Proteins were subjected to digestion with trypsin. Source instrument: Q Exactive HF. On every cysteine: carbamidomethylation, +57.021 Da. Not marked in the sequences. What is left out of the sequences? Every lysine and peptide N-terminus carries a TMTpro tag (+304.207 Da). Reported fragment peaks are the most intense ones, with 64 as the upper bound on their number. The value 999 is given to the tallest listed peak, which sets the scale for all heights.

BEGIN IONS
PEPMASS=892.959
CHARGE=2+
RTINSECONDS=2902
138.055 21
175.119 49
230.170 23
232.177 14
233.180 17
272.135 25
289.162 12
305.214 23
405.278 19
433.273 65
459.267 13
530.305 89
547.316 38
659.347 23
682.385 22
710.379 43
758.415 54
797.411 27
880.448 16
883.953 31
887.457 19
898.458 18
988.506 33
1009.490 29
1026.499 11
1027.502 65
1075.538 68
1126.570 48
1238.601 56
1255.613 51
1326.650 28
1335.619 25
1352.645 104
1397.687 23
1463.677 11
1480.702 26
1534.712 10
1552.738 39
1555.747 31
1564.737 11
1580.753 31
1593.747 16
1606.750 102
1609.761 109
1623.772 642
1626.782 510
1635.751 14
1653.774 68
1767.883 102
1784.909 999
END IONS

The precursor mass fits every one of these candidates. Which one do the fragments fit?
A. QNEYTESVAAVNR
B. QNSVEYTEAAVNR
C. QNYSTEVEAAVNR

QNYSTEVEAAVNR (C). Matches among the b and y ions: 11 for A, 13 for B and 21 for C.

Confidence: 0.99
Explained peaks: precursor at 1784.909, y12 at 1352.645, y5 at 530.305, y10 at 1075.538, b6 at 1027.502, b1 at 433.273, y11 at 1238.601, y7 at 758.415, b8 at 1255.613, y1 at 175.119, b7 at 1126.570, b3 at 710.379, b2 at 547.316, y9 at 988.506, precursor-H2O++ at 883.953, b6-H2O at 1009.490, b9 at 1326.650, b4 at 797.411, y12-NH3 at 1335.619, y2-NH3 at 272.135, whole tag at 305.214, y6 at 659.347, b10 at 1397.687, a3 at 682.385, a1 at 405.278, y8 at 887.457, b5 at 898.458, b5-H2O at 880.448, y4 at 459.267, y2 at 289.162